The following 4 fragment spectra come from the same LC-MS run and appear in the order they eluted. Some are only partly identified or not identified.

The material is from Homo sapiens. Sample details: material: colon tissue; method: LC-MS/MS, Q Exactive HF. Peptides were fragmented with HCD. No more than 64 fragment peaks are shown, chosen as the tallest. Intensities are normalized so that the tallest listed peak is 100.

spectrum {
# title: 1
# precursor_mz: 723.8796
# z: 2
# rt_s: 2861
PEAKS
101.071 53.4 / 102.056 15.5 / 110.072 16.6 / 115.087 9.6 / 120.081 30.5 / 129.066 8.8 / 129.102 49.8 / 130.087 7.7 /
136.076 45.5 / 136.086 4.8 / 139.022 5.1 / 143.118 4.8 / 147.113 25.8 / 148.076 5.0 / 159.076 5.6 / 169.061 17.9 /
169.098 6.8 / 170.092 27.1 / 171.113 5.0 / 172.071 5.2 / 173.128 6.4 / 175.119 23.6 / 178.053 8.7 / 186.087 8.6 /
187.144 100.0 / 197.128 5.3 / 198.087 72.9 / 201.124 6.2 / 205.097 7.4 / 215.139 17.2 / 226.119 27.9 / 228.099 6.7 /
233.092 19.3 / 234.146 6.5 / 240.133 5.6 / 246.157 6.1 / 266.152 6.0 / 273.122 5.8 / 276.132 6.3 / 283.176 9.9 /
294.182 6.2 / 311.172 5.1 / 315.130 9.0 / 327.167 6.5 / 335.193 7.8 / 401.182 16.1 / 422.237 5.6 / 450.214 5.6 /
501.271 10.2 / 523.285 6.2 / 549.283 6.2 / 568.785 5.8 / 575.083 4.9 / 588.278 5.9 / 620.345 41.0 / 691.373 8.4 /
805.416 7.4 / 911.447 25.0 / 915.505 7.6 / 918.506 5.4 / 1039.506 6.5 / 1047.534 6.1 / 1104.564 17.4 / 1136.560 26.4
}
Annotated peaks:
- y1, 147.11
- y2, 294.18
- y3, 422.24
- y4, 523.29
- y5, 620.35
- y6, 691.37
- y7, 805.42
- y8, 918.51
- y9, 1047.53
- y10, 1104.56
- b2, 215.14
- y1-H2O, 129.10
- y1-NH3, 130.09
- b2-H2O, 197.13
- b11-NH3, 1136.56
- a2, 187.14
- internal QGE, 315.13
- internal PTQ, 327.17
- immonium Q, 101.07
- immonium E, 102.06
- immonium F, 120.08
Peptide candidates:
  TIQGELNAPTQFK (good, 90%)
Order not fixed by the main ion series: T1-I2

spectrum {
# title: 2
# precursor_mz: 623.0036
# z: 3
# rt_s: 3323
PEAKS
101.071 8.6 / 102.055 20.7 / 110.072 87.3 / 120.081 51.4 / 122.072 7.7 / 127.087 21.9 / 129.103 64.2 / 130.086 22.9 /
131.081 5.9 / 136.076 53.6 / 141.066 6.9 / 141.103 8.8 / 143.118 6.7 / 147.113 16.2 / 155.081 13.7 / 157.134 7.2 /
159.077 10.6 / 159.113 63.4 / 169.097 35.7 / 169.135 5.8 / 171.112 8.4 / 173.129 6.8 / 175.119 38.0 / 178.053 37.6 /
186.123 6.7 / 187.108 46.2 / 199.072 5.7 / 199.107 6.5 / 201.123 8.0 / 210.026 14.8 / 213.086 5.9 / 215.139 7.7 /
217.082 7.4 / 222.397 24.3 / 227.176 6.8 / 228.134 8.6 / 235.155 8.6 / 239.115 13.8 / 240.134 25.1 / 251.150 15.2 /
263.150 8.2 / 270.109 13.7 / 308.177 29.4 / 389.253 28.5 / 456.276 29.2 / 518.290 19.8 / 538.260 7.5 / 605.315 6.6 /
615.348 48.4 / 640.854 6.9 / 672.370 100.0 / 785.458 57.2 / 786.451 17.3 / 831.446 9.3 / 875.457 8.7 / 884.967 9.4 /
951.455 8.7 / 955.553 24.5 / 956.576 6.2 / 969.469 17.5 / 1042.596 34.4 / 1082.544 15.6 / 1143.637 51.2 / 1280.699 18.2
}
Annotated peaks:
- y1, 175.12
- y3, 389.25
- y4, 518.29
- y5, 615.35
- y5²⁺, 308.18
- y6, 672.37
- y7, 785.46
- y9, 955.55
- y10, 1042.60
- y11, 1143.64
- y12, 1280.70
- y12²⁺, 640.85
- b2, 187.11
- b10, 969.47
- b11, 1082.54
- y3-H2O²⁺, 186.12
- y17-H2O²⁺, 875.46
- b2-H2O, 169.10
- b3-H2O, 240.13
- b10-H2O, 951.46
- a2, 159.11
- internal GP-CO, 127.09
- internal SA-CO, 131.08
- internal SA-H2O, 141.07
- internal GI-CO, 143.12
- internal GP, 155.08
- internal SA, 159.08
- internal GI, 171.11
- internal SE-H2O, 199.07
- internal TL, 215.14
- internal SE, 217.08
- internal IL, 227.18
- internal HT, 239.12
- internal LH, 251.15
- immonium E, 102.06
- immonium H, 110.07
Peptide candidates:
  VSASELHTSGILGPETLR (firm, 99%)
Order not fixed by the main ion series: V1-S2, A3-L6, T16-L17

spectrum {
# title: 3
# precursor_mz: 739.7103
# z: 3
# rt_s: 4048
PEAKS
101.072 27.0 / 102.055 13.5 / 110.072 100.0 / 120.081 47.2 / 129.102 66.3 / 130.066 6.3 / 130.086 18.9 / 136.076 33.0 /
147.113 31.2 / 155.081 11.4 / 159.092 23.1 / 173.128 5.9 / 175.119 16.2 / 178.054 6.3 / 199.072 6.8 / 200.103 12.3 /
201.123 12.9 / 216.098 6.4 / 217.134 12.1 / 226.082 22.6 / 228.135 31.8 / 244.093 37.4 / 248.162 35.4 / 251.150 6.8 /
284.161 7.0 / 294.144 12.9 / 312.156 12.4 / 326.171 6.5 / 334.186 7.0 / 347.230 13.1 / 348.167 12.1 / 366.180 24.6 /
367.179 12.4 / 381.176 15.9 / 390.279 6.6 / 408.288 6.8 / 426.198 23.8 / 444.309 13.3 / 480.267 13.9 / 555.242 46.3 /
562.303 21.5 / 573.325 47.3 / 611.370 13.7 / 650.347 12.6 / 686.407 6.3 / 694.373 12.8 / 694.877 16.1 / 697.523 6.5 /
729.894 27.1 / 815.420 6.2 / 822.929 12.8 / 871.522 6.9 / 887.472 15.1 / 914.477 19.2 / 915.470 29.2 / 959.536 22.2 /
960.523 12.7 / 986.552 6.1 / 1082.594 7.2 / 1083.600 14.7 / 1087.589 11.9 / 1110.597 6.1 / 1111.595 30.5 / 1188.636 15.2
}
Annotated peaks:
- y1, 147.11
- y2, 248.16
- y3, 347.23
- y5, 573.33
- y6, 686.41
- y8, 871.52
- y9, 986.55
- y10, 1087.59
- y11, 1188.64
- y13²⁺, 694.37
- y14²⁺, 729.89
- y15²⁺, 822.93
- y16²⁺, 887.47
- b2, 216.10
- y1-H2O, 129.10
- y1-NH3, 130.09
- y12-NH3²⁺, 650.35
- b2-NH3, 199.07
- b3-NH3, 312.16
- b4-NH3, 426.20
- b5-NH3, 555.24
- a1, 101.07
- internal PEV, 326.17
- immonium E, 102.06
- immonium W, 159.09
- y13²⁺ isotope, 694.88
Peptide candidates:
  QSINEWAAQTTDGKLPEVTK selected as M+1 (fair, 80%)
  QSIN(+0.98)EWAAQTTDGKLPEVTK (speculative, 5%)
  none of these (speculative, 15%)
The 1 Da shift has two readings: isotope or deamidation.

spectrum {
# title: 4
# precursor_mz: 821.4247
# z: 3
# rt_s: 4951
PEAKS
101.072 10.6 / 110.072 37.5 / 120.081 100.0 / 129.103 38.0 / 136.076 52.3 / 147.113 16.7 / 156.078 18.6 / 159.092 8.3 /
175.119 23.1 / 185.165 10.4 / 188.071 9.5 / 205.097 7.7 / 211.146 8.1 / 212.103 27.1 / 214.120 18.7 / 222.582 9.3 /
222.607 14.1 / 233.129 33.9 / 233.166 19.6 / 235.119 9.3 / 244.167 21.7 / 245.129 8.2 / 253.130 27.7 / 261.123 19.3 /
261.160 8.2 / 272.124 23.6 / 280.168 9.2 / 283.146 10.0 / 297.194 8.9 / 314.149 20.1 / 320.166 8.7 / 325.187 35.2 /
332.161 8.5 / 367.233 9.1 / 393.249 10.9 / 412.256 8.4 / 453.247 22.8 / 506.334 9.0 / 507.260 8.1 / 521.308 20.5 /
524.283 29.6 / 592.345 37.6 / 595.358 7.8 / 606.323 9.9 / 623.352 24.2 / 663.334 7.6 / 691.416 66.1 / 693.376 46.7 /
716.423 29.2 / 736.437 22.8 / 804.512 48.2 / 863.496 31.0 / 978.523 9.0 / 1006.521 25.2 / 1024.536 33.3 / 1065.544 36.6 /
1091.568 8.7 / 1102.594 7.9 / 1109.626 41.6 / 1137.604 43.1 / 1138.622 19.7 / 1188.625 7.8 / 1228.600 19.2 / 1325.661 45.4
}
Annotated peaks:
- y1, 156.08
- y2, 253.13
- y6, 716.42
- y7, 863.50
- y8, 978.52
- y9, 1065.54
- y10, 1228.60
- y11, 1325.66
- y11²⁺, 663.33
- b2, 320.17
- b5, 693.38
- b8, 1024.54
- b9, 1137.60
- y2-H2O, 235.12
- b8-H2O, 1006.52
- internal PFS-H2O, 314.15
- internal PFS, 332.16
- immonium H, 110.07
- immonium F, 120.08
- immonium Y, 136.08
Peptide candidates:
  YRPLYPFSLPYSDFPRPLPH (firm, 99%)
Order not fixed by the main ion series: Y1-R2, P3-Y5, P6-S8, P15-L18